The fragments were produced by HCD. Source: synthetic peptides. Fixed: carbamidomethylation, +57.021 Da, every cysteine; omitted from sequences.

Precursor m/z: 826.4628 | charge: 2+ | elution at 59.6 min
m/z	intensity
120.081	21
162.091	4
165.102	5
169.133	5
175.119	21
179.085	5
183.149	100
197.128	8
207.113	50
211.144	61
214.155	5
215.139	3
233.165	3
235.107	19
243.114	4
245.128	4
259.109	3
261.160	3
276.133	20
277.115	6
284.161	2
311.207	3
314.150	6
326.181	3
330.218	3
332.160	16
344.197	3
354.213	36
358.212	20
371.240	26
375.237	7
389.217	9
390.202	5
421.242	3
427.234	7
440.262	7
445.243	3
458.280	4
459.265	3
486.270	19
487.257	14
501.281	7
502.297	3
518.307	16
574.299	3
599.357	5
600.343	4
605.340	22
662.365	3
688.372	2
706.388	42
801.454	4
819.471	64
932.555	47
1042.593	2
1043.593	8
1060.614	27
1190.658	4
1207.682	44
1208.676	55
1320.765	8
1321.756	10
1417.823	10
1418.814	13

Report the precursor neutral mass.
The neutral mass is 1650.911 Da, from (m/z − 1.00728) × 2.

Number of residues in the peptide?
Number of residues: 14.

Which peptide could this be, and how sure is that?
SFPIFQILTSFPVR
Chance of being right: 0.99
Other candidates: n/a

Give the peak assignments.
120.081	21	imm. F
162.091	4	n/a
165.102	5	n/a
169.133	5	internal PV-CO
175.119	21	y1
179.085	5	n/a
183.149	100	internal PI-CO
197.128	8	internal PV
207.113	50	a2
211.144	61	internal PI
214.155	5	n/a
215.139	3	internal LT
233.165	3	internal IF-CO
235.107	19	b2
243.114	4	n/a
245.128	4	internal FP
259.109	3	n/a
261.160	3	internal IF
276.133	20	internal FQ
277.115	6	n/a
284.161	2	n/a
311.207	3	n/a
314.150	6	b3-H2O
326.181	3	n/a
330.218	3	n/a
332.160	16	b3
344.197	3	internal FPV
354.213	36	y3-NH3
358.212	20	internal FPI
371.240	26	y3
375.237	7	n/a
389.217	9	internal IFQ
390.202	5	n/a
421.242	3	n/a
427.234	7	b4-H2O
440.262	7	n/a
445.243	3	b4
458.280	4	n/a
459.265	3	n/a
486.270	19	internal PIFQ
487.257	14	n/a
501.281	7	y4-NH3
502.297	3	n/a
518.307	16	y4
574.299	3	b5-H2O
599.357	5	internal PIFQI
600.343	4	n/a
605.340	22	y5
662.365	3	n/a
688.372	2	y6-H2O
706.388	42	y6
801.454	4	y7-H2O
819.471	64	y7
932.555	47	y8
1042.593	2	n/a
1043.593	8	y9-NH3
1060.614	27	y9
1190.658	4	y10-NH3
1207.682	44	y10
1208.676	55	y10 isotope
1320.765	8	y11
1321.756	10	n/a
1417.823	10	y12
1418.814	13	y12 isotope

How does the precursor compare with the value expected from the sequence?
That is an error of -1.4 ppm, since the calculated m/z is 826.4640.